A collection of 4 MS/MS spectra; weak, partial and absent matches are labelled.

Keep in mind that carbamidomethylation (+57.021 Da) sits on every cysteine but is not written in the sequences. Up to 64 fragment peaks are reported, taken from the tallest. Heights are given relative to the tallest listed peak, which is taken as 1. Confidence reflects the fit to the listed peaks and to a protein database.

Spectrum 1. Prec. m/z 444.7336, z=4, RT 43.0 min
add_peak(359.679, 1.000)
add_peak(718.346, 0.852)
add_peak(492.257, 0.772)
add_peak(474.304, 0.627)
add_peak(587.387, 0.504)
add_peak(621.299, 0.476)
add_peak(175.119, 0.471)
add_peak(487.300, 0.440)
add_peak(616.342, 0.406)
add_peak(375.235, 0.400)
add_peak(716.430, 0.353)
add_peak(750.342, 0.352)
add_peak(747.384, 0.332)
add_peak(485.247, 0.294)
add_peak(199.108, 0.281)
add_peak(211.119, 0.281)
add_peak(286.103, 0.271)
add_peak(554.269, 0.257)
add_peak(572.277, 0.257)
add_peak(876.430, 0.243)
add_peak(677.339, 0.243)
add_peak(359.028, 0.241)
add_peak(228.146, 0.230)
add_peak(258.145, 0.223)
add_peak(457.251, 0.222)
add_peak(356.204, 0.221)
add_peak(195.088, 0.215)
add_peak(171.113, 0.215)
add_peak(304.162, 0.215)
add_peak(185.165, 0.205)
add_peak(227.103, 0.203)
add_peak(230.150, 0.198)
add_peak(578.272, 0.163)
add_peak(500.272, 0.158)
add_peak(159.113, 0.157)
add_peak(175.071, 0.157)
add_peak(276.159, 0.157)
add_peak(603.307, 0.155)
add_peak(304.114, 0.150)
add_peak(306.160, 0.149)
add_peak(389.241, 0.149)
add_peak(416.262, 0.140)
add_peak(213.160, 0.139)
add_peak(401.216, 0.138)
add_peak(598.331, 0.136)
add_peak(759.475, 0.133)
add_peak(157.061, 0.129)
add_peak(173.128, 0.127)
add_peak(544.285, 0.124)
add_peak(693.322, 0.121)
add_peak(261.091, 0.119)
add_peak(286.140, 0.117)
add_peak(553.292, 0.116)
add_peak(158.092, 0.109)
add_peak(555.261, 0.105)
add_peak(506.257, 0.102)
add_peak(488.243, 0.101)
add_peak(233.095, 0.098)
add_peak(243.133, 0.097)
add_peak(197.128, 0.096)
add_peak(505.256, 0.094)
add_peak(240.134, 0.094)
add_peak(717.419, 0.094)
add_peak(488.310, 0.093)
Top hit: ARQESVTKETEQLEK (99%)
Taxon: Ruegeria pomeroyi
Labelled peaks: b2-NH3 = 211.119, b2 = 228.146, y2-H2O = 258.145, y2 = 276.159, b3 = 356.204, y3 = 389.241, a4 = 457.251, b4 = 485.247, y4-NH3 = 500.272, b9-H2O++ = 506.257, y9-H2O++ = 544.285, y9++ = 553.292, b5-H2O = 554.269, b5 = 572.277, y6 = 747.384, y7 = 876.430

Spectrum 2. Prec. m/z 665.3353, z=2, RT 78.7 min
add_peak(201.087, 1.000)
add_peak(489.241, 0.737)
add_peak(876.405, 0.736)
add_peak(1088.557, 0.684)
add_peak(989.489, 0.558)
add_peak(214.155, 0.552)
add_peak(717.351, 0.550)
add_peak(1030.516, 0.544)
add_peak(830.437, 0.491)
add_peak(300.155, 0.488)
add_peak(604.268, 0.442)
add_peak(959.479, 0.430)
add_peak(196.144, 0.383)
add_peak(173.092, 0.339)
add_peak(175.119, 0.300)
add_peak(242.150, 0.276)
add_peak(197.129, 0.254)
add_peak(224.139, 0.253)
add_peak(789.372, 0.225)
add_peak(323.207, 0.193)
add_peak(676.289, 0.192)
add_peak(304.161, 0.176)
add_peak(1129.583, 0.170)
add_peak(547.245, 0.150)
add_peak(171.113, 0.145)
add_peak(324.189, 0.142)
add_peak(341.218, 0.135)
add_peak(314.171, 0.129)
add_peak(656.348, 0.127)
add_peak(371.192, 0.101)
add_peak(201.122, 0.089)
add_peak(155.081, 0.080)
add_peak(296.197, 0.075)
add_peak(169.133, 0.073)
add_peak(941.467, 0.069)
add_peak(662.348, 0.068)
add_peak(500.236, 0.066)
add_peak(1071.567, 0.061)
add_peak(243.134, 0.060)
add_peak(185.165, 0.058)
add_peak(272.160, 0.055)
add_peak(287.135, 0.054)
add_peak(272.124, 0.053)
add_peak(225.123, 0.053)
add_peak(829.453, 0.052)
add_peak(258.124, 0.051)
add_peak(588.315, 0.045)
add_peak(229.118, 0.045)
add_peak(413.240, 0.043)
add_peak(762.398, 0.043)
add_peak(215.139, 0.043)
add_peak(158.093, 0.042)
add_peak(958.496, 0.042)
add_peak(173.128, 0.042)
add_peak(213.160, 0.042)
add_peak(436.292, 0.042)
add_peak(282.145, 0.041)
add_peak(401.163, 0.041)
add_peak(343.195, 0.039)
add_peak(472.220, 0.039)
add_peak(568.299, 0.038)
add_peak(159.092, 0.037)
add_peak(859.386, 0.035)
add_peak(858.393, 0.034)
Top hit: AEVAELLDGQER (50%); else AEVAELIDGQER (50%)
These differ only by I and L, which have the same mass.
Labelled peaks (first sequence): y1-NH3 = 158.093, VA internal = 171.113, a2 = 173.092, y1 = 175.119, b2 = 201.087, EV-CO internal = 201.122, EL-CO internal = 215.139, EL-H2O internal = 225.123, EV internal = 229.118, EL internal = 243.134, a3 = 272.160, b3-H2O = 282.145, y2-NH3 = 287.135, b3 = 300.155, y2 = 304.161, AEL internal = 314.171, a4 = 343.195, b4 = 371.192, VAEL internal = 413.240, y4-NH3 = 472.220, y4 = 489.241, b5 = 500.236, y5 = 604.268, y6 = 717.351, y7 = 830.437, y8-H2O = 941.467, y8 = 959.479, y9 = 1030.516, y10 = 1129.583
Probably co-isolated: QIVLSLENEER/2 at m/z 665.35, with b2 = 242.150, b3 = 341.218, y4 = 547.245, y5 = 676.289, y6 = 789.372, y7 = 876.405, y8 = 989.489, y9 = 1088.557

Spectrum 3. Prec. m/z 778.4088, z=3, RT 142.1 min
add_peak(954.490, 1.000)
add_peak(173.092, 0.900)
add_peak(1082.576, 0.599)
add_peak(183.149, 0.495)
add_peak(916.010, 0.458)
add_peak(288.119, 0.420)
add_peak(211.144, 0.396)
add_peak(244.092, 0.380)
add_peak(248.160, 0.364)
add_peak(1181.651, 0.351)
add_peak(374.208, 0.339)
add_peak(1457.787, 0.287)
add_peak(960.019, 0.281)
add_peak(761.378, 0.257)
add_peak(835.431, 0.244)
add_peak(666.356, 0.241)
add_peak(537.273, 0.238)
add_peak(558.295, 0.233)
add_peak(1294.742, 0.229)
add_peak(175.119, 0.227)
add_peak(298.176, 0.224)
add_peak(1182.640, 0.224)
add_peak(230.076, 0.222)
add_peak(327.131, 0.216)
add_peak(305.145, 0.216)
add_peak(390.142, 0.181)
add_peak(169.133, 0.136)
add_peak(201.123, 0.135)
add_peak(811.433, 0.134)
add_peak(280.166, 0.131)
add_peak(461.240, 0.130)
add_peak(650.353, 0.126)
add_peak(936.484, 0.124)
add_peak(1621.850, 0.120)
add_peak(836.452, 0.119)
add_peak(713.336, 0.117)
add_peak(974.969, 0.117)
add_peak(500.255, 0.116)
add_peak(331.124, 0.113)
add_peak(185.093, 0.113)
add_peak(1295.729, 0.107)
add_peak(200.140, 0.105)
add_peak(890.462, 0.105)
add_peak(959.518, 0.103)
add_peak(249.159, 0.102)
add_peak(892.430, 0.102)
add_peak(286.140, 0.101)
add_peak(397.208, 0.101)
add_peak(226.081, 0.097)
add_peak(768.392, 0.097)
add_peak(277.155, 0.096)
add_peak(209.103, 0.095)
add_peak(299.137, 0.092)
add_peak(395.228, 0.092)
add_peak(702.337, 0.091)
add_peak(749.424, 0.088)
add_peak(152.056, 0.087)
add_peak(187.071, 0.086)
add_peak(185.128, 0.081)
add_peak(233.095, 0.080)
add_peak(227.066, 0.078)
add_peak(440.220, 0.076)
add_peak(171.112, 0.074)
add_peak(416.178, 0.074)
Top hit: TADQSPIYYLVKPLADYFTK (99%)
Taxon: Ruegeria pomeroyi
Labelled peaks: b2 = 173.092, PI-CO internal = 183.149, SP internal = 185.093, LA internal = 185.128, AD internal = 187.071, PI internal = 211.144, DQ internal = 244.092, y2 = 248.160, IY-CO internal = 249.159, IY internal = 277.155, SPI-H2O internal = 280.166, b3 = 288.119, SPI internal = 298.176, YY-CO internal = 299.137, YY internal = 327.131, DQS internal = 331.124, PIY internal = 374.208, y3 = 395.228, PLAD internal = 397.208, b4 = 416.178, IYY internal = 440.220, SPIY internal = 461.240, PIYY internal = 537.273, y4 = 558.295, PIYYL internal = 650.353, b7 = 713.336, PIYYLV internal = 749.424, y15++ = 916.010, y8-H2O = 936.484, y8 = 954.490, y16++ = 959.518, y9 = 1082.576, y10 = 1181.651, y11 = 1294.742, y12 = 1457.787

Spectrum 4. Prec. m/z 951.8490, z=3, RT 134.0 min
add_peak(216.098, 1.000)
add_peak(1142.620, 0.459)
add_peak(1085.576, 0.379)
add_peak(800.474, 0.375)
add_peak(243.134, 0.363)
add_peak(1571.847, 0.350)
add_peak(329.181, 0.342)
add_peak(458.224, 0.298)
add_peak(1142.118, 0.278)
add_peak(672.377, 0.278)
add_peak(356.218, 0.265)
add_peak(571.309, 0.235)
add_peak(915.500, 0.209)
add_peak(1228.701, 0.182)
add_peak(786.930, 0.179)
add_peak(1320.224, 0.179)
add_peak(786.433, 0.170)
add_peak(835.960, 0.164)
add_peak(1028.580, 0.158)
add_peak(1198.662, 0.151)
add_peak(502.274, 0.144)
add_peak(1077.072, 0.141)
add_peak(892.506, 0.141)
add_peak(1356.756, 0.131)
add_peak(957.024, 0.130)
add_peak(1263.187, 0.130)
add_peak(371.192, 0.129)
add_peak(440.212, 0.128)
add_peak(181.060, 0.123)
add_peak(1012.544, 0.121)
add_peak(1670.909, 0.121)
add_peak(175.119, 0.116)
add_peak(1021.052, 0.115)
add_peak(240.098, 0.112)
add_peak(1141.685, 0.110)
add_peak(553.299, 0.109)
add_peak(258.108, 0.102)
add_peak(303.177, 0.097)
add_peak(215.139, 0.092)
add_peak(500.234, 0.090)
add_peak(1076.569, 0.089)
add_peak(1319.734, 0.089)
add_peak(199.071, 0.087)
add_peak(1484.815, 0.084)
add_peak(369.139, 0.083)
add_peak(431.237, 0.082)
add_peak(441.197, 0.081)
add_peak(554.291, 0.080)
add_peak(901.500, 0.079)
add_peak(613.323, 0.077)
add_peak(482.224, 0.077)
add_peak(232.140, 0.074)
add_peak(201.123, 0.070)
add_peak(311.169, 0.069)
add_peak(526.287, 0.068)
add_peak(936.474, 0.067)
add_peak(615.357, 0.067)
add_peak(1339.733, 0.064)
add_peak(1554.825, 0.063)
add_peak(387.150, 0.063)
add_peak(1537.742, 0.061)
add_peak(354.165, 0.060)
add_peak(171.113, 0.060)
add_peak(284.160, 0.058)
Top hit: SQLELIEQELVSQQSLLDKGLAQAGR (99%)
Taxon: Ruegeria pomeroyi
Labelled peaks: GL internal = 171.113, y1 = 175.119, b2-NH3 = 199.071, SL internal = 201.123, LE-CO internal = 215.139, b2 = 216.098, y2 = 232.140, EQ-H2O internal = 240.098, LE internal = 243.134, EQ internal = 258.108, y3 = 303.177, b3-H2O = 311.169, b3 = 329.181, LEL internal = 356.218, EQE-H2O internal = 369.139, QLE internal = 371.192, EQE internal = 387.150, y4 = 431.237, b4-H2O = 440.212, b4-NH3 = 441.197, b4 = 458.224, IEQE internal = 500.234, y5 = 502.274, b5-H2O = 553.299, b5 = 571.309, y6 = 615.357, y7 = 672.377, y15++ = 786.433, y15++ M+1 = 786.930, y8 = 800.474, y16++ = 835.960, y17++ = 892.506, y9 = 915.500, y18++ = 957.024, y19-NH3++ = 1012.544, y19++ = 1021.052, y10 = 1028.580, y20-H2O++ = 1076.569, y20-NH3++ = 1077.072, y20++ = 1085.576, y21++ = 1142.118, y21++ M+1 = 1142.620, y22++ = 1198.662, y12 = 1228.701, y23++ = 1263.187, y24++ = 1319.734, y13-NH3 = 1339.733, y13 = 1356.756, y14 = 1484.815, y15-NH3 = 1554.825, y15 = 1571.847, y16 = 1670.909

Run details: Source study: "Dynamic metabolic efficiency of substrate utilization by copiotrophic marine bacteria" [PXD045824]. Organisms in this study: Alteromonas macleodii and Ruegeria pomeroyi DSS-3. The protein sample was treated with trypsin for digestion. Instrument used: Orbitrap Fusion.